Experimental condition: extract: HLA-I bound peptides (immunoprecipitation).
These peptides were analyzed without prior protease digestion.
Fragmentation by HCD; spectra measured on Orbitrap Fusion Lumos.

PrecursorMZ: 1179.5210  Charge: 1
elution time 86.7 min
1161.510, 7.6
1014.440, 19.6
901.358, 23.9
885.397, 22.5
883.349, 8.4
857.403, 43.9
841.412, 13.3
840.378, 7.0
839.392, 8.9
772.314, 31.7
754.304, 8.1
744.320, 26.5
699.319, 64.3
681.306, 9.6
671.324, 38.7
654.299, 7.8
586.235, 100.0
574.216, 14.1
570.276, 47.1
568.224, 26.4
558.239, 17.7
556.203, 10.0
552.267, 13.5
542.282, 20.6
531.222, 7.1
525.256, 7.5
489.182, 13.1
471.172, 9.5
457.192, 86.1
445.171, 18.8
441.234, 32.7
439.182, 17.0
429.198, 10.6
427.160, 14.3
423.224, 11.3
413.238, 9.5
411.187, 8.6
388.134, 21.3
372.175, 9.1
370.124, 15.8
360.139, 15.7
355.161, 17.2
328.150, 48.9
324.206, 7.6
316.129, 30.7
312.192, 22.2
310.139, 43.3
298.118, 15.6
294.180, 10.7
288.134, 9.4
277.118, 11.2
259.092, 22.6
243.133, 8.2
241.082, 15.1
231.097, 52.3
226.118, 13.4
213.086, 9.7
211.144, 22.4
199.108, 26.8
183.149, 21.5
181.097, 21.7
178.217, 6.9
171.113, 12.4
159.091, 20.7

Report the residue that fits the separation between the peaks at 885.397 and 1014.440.
For a gap of 129.043, the match is glutamate (E), with residue mass 129.043.

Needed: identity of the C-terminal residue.
F (phenylalanine).

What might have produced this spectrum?
1. LPTEEEWEF: 0.99

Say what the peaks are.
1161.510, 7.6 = precursor-H2O
1014.440, 19.6 = b8
901.358, 23.9 = n/a
885.397, 22.5 = b7
883.349, 8.4 = n/a
857.403, 43.9 = a7
841.412, 13.3 = n/a
840.378, 7.0 = n/a
839.392, 8.9 = n/a
772.314, 31.7 = int PTEEEW
754.304, 8.1 = n/a
744.320, 26.5 = n/a
699.319, 64.3 = b6
681.306, 9.6 = b6-H2O
671.324, 38.7 = a6
654.299, 7.8 = n/a
586.235, 100.0 = int PTEEE
574.216, 14.1 = int EEEW
570.276, 47.1 = b5
568.224, 26.4 = n/a
558.239, 17.7 = n/a
556.203, 10.0 = n/a
552.267, 13.5 = b5-H2O
542.282, 20.6 = a5
531.222, 7.1 = n/a
525.256, 7.5 = n/a
489.182, 13.1 = int TEEE
471.172, 9.5 = n/a
457.192, 86.1 = int PTEE
445.171, 18.8 = int EEW
441.234, 32.7 = b4
439.182, 17.0 = n/a
429.198, 10.6 = n/a
427.160, 14.3 = int EEW-H2O
423.224, 11.3 = b4-H2O
413.238, 9.5 = a4
411.187, 8.6 = n/a
388.134, 21.3 = int EEE
372.175, 9.1 = n/a
370.124, 15.8 = int EEE-H2O
360.139, 15.7 = int TEE
355.161, 17.2 = n/a
328.150, 48.9 = int PTE
324.206, 7.6 = n/a
316.129, 30.7 = n/a
312.192, 22.2 = b3
310.139, 43.3 = int PTE-H2O
298.118, 15.6 = n/a
294.180, 10.7 = n/a
288.134, 9.4 = n/a
277.118, 11.2 = y2-H2O
259.092, 22.6 = n/a
243.133, 8.2 = n/a
241.082, 15.1 = n/a
231.097, 52.3 = n/a
226.118, 13.4 = n/a
213.086, 9.7 = n/a
211.144, 22.4 = b2
199.108, 26.8 = n/a
183.149, 21.5 = a2
181.097, 21.7 = n/a
178.217, 6.9 = n/a
171.113, 12.4 = n/a
159.091, 20.7 = immonium W

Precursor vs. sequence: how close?
Using the theoretical m/z of 1179.5204, one obtains an error of +0.5 ppm.

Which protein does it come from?
Inactive C-alpha-formylglycine-generating enzyme 2 (SUMF2, Q8NBJ7), residues 163 to 171.

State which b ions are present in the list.
b2, b3, b4, b5, b6, b7 and b8.